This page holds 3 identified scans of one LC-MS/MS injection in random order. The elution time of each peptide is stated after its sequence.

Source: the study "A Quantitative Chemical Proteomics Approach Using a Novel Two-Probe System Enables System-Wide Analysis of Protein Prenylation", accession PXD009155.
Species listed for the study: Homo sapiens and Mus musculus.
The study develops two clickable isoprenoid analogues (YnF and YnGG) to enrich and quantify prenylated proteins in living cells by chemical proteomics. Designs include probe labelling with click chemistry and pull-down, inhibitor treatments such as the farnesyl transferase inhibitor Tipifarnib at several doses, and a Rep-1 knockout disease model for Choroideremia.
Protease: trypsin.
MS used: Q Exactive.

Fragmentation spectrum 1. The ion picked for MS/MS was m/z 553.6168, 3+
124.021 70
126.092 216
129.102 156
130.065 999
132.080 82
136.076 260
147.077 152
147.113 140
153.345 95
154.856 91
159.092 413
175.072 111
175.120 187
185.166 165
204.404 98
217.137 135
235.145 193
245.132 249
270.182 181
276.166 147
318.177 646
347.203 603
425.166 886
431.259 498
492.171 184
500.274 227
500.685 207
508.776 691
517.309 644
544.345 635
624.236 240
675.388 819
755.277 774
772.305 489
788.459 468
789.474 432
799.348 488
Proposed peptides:
#1 QHSSSNMVIMLIGNK (prob. 99%)
Ion assignments: 675.388 (y(6)+), 755.277 (b(7)-NH3+), 318.177 (y(3)+), 544.345 (y(5)+), 431.259 (y(4)+), 772.305 (b(7)+), 624.236 (b(6)-NH3+), 129.102 (y(1)-H2O+), 147.113 (y(1)+)
RT: 57.3 min

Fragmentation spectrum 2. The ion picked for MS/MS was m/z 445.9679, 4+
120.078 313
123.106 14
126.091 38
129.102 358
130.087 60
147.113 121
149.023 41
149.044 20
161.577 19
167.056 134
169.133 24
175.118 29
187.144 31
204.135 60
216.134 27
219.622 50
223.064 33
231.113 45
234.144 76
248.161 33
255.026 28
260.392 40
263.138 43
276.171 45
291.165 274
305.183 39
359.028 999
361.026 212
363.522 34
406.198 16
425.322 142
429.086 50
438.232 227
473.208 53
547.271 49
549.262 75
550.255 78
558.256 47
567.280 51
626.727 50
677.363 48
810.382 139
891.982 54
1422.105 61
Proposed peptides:
#1 FKDDSNHTIGVEFGSK (prob. 99%)
Ion assignments: 129.102 (y(1)-H2O+), 120.078 (imm(F)), 291.165 (y(3)+), 438.232 (y(4)+), 147.113 (y(1)+), 550.255 (y(5)-NH3+), 234.144 (y(2)+), 549.262 (y(5)-H2O+), 130.087 (y(1)-NH3+), 473.208 (b(8)++), 567.280 (y(5)+), 219.622 (y(4)++), 558.256 (b(10)++), 276.171 (b(2)+), 216.134 (y(2)-H2O+)
RT: 35.9 min

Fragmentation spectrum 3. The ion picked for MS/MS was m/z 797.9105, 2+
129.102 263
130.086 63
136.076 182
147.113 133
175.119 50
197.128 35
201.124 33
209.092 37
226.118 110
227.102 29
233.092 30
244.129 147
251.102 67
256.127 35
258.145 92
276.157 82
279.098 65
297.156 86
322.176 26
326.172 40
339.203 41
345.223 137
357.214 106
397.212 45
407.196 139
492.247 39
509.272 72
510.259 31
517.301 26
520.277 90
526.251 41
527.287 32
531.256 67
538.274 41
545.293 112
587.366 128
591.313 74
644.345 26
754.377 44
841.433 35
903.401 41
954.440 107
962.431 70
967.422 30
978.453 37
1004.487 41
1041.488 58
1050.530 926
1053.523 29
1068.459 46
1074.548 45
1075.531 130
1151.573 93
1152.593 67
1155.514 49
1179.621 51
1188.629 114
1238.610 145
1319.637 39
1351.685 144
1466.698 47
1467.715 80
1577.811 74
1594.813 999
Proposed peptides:
#1 KDLSTPAQYALMEK (prob. 99%)
Ion assignments: 1594.813 (parent+), 1050.530 (y(9)+), 129.102 (y(1)-H2O+), 136.076 (imm(Y)), 244.129 (b(2)+), 1238.610 (y(11)+), 1351.685 (y(12)+), 407.196 (y(3)+), 147.113 (y(1)+), 1075.531 (b(10)+), 1188.629 (b(11)+), 545.293 (b(5)+), 226.118 (b(2)-H2O+), 357.214 (b(3)+), 1151.573 (y(10)+), 258.145 (y(2)-H2O+), 520.277 (y(4)+), 297.156 (PAQ internal), 276.157 (y(2)+), 591.313 (y(5)+), 531.256 (PAQYA internal), 130.086 (y(1)-NH3+), 1466.698 (y(13)+), 754.377 (y(6)+), 538.274 (b(10)++), 339.203 (b(3)-H2O+), 1004.487 (b(9)+), 841.433 (b(8)+), 201.124 (LS internal), 527.287 (b(5)-H2O+), 227.102 (b(2)-NH3+), 517.301 (a(5)+)
RT: 45.5 min